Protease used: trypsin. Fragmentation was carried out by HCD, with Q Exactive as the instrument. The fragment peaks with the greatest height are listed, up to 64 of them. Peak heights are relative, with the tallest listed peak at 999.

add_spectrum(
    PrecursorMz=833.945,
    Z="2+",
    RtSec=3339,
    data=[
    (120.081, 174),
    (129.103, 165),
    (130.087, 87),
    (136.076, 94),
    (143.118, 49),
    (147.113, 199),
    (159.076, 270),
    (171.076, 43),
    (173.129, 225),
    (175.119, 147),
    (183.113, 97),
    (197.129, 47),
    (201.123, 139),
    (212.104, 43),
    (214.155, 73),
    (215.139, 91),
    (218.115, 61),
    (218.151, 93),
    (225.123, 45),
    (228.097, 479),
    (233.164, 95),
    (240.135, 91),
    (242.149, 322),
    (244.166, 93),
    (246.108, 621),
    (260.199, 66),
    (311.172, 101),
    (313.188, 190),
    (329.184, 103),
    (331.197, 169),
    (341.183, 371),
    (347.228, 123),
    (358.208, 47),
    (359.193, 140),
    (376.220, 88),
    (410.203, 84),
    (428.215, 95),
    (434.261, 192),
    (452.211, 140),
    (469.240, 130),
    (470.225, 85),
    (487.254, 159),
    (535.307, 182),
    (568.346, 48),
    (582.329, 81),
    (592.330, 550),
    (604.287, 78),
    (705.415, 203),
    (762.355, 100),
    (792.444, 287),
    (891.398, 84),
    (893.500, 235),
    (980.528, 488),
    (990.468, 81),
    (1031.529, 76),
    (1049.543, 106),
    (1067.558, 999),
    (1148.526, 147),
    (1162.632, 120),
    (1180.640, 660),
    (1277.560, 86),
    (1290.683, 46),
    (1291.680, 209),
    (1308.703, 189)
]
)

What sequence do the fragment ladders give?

Neutral precursor mass: 1665.875 Da, from m/z 833.945 at charge 2+.

y series from the C-terminal end, starting value H2O + H+ (19.018):
y1 147.113: +128.095 = K
y2 260.199: +113.086 = L/I
y3 347.228: +87.029 = S
y4 434.261: +87.033 = S
y5 535.307: +101.046 = T
y6 592.330: +57.023 = G
y7 705.415: +113.085 = L/I
y8 792.444: +87.029 = S
y9 893.500: +101.056 = T
y10 980.528: +87.028 = S
y11 1067.558: +87.030 = S
y12 1180.640: +113.082 = L/I
y13 1308.703: +128.063 = Q
Spacing between the final y ion and MH+: 358.18 = residues left unassigned

b fragments, read from the N-terminus, starting with one proton (1.007):
b2 159.076: +158.069 = a gap (could be A + S, or G + T, in either order)
b3 246.108: +87.032 = S
b4 359.193: +113.085 = L/I
b5 487.254: +128.061 = Q

Partial sequence: <158.069>SLQLSSTSLGTSSLK. Leu and Ile weigh the same, so both are written L.

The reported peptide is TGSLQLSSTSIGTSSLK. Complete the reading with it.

158.069: TG, 158.069 by calculation
Peptide mass: 1665.878 Da (calculated).

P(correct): 99%
Identified fragments:
* 1067.56 = y11
* 1180.64 = y12
* 246.11 = b3
* 592.33 = y6
* 980.53 = y10
* 228.10 = b3-18
* 341.18 = b4-18
* 242.15 = internal LQ
* 792.44 = y8
* 159.08 = b2
* 893.50 = y9
* 173.13 = internal SL-28
* 1291.68 = y13-17
* 705.42 = y7
* 147.11 = y1
* 434.26 = y4
* 1308.70 = y13
* 535.31 = y5
* 331.20 = a4
* 129.10 = y1-18
* 487.25 = b5
* 359.19 = b4
* 201.12 = internal SL
* 469.24 = b5-18
* 347.23 = y3
* 1162.63 = y12-18
* 1049.54 = y11-18
* 329.18 = internal SLQ
* 311.17 = internal SLQ-18
* 183.11 = internal SL-18
* 130.09 = y1-17
* 470.23 = b5-17
* 582.33 = b6-18
* 214.16 = internal LQ-28
* 260.20 = y2
* 218.12 = a3
* 1290.68 = y13-18